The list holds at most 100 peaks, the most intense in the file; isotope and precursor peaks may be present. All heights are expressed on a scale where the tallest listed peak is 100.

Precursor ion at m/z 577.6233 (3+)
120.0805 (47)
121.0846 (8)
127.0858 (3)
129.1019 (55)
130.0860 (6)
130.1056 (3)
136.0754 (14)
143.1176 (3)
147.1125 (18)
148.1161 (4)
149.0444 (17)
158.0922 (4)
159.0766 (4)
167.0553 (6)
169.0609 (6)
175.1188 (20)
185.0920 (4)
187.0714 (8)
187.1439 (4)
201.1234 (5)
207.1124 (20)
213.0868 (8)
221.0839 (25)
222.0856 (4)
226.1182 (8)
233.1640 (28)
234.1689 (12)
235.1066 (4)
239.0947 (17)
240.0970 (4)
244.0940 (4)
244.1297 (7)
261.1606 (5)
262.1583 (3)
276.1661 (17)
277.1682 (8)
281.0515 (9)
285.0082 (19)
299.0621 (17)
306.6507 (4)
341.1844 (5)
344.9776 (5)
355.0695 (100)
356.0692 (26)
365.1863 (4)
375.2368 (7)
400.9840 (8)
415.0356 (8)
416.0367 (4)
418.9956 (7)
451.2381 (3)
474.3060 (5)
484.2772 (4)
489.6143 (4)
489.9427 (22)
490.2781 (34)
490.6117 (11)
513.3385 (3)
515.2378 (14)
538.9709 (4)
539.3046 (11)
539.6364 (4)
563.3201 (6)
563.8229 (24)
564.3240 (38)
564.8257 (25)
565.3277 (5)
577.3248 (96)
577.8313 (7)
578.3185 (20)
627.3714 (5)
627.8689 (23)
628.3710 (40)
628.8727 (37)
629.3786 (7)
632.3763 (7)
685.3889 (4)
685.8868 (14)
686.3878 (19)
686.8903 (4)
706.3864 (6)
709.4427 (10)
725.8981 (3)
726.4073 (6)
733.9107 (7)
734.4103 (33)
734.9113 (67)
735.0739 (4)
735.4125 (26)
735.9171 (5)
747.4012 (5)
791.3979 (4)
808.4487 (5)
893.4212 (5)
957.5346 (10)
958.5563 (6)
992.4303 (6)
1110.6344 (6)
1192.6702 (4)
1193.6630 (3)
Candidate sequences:
* EGGEASDKPIDSAVLSR (90%)
Mods: none | Measured neutral mass: 1729.848 Da
Identified fragments:
- 158.0922: y1-NH3
- 159.0766: a2
- 169.0609: b2-H2O
- 175.1188: y1
- 187.0714: b2
- 244.0940: b3
- 375.2368: y3
- 474.3060: y4
- 632.3763: y6
- 747.4012: y7
- 957.5346: y9

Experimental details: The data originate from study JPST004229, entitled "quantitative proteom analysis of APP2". This sample is of Arabidopsis thaliana origin. Enzyme: trypsin. MS2 spectra: HCD, acquired on Orbitrap Exploris 480.